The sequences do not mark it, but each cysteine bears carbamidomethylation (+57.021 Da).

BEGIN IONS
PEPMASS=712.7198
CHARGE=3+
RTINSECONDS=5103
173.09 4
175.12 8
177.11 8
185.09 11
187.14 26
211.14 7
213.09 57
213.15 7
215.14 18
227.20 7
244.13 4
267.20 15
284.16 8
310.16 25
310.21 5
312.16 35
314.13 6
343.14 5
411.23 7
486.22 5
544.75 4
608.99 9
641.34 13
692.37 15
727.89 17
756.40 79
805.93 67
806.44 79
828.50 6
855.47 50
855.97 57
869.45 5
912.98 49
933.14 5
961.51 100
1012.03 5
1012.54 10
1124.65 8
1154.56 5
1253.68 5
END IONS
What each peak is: 175.12 y1 | 692.37 y11^2 | 727.89 y12^2 | 756.40 y13^2 | 805.93 y14^2 | 855.47 y15^2 | 912.98 y16^2 | 608.99 y16^3 | 961.51 y17^2 | 641.34 y17^3 | 1012.03 y18^2 | 215.14 b2 | 1154.56 y9-NH3 | 187.14 a2 | 173.09 internal AT | 185.09 internal PD-CO | 213.09 internal PD | 312.16 internal PDV | 314.13 internal TPD | 806.44 y14^2 isotope | 855.97 y15^2 isotope
Proposed peptide: ITPDVVGAIVQEATTYFRR, 99%
Formula: C96H154N26O29
Monoisotopic mass: 2135.1375 Da
Mass error: +0.0 ppm
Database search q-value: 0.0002
Protein's organism: Drosophila melanogaster

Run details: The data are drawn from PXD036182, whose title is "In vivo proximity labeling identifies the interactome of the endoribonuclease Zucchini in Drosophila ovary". Species: Drosophila melanogaster. Conditions of this sample: material: ovary; extract: streptavidin-enriched biotinylated peptides. The digest was prepared with trypsin. Setup: Orbitrap Eclipse, HCD.